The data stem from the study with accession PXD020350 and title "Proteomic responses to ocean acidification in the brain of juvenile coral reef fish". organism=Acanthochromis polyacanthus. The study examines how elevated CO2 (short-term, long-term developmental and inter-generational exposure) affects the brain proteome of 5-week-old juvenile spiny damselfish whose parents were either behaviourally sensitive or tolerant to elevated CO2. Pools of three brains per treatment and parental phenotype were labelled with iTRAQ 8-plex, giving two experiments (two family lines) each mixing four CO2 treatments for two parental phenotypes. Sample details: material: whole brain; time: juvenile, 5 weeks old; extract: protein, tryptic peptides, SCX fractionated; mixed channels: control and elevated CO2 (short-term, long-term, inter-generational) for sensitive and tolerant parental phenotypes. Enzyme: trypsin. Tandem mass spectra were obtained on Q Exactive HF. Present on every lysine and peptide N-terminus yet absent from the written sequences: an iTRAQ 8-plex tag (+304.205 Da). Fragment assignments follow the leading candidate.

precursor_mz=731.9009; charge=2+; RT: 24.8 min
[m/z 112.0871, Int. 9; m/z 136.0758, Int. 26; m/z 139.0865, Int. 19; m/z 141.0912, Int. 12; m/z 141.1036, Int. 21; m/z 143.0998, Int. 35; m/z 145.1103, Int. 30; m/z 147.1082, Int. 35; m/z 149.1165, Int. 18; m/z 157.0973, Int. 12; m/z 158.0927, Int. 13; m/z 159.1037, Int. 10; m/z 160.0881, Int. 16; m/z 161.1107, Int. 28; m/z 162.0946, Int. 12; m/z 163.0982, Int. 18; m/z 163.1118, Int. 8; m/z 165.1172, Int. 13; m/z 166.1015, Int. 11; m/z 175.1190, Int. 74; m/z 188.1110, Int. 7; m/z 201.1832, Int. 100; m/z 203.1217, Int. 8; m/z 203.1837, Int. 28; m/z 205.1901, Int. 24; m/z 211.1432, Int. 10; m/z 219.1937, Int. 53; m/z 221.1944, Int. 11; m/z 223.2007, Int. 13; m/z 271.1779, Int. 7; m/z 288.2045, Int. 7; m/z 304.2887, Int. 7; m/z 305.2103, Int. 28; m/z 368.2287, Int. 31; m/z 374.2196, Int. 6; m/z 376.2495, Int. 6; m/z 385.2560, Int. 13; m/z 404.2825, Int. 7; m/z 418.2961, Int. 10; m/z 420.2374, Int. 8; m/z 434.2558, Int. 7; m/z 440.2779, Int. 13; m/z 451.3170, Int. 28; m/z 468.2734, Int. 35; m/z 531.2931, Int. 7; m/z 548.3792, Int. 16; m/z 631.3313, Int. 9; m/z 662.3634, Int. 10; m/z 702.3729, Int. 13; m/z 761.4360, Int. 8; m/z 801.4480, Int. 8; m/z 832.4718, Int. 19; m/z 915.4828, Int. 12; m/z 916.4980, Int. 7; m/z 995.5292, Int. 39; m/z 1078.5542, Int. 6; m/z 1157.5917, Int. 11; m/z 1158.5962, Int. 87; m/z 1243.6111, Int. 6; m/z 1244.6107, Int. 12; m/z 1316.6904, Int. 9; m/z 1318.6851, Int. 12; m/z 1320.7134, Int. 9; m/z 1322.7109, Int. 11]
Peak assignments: y1 (175.1190); y2 (288.2045); y3 (385.2560); y5 (662.3634); y6 (761.4360); y7 (832.4718); y8 (995.5292); b1 (468.2734); b2 (631.3313); b3 (702.3729); b4 (801.4480); b5 (915.4828); b6 (1078.5542); y1-NH3 (158.0927); y2-NH3 (271.1779); y3-NH3 (368.2287); y4-NH3 (531.2931); b7-H2O (1157.5917); b7-NH3 (1158.5962); a1 (440.2779); imm(R-NH3) (112.0871); imm(Y) (136.0758); intact tag (305.2103)
Rank 1: YYAVNYPLR
Est. probability: 99%
Molecular formula: C63[13C]7H103N16[15N]O17; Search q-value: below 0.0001; Measured neutral mass: 1461.787 Da; Order not shown by the fragments: none